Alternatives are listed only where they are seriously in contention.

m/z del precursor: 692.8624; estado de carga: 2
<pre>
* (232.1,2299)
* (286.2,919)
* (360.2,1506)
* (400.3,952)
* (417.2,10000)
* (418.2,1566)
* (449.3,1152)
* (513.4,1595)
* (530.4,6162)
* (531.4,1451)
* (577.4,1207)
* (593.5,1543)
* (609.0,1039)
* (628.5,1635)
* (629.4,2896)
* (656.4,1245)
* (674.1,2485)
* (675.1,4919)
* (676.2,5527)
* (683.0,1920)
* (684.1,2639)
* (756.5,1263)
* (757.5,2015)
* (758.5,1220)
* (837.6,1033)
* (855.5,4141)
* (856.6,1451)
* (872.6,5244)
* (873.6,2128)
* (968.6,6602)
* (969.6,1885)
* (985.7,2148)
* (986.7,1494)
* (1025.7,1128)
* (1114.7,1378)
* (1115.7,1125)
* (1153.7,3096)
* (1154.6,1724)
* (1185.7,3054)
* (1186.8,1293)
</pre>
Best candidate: AQAEIDQVLGQGR (prob. 99%)
Elemental formula: C57H97N19O21
Calculated mass: 1383.7106 Da
Error: -0.3 ppm
Share of listed intensity explained: 79%
Bond coverage: 10 of 12
Assigned peaks:
232.1	y2
360.2	y3
400.3	b4
417.2	y4
418.2	y4+i
513.4	b5
530.4	y5
531.4	y5+i
593.5	y11(2+)
628.5	b6
629.4	y6
684.1	parent-18(2+)
756.5	b7
757.5	y7
758.5	y7+i
837.6	b8-18
855.5	b8
856.6	b8+i
872.6	y8
873.6	y8+i
968.6	b9
969.6	b9+i
985.7	y9
986.7	y9+i
1025.7	b10
1114.7	y10
1115.7	y10+i
1153.7	b11
1154.6	b11+i
1185.7	y11
1186.8	y11+i

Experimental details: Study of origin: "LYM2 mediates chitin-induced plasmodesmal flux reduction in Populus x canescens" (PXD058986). Organism(s): Populus tremula x Populus alba. Experimental condition: strain: INRA 717-1B4; material: leaf; extract: chitin bead affinity pull-down, SDS-PAGE gel slice in-gel tryptic digest. The proteins were cleaved with trypsin. Note that the instrument was LTQ Orbitrap Velos. Fragment masses are of low resolution, good to about 0.5 m/z.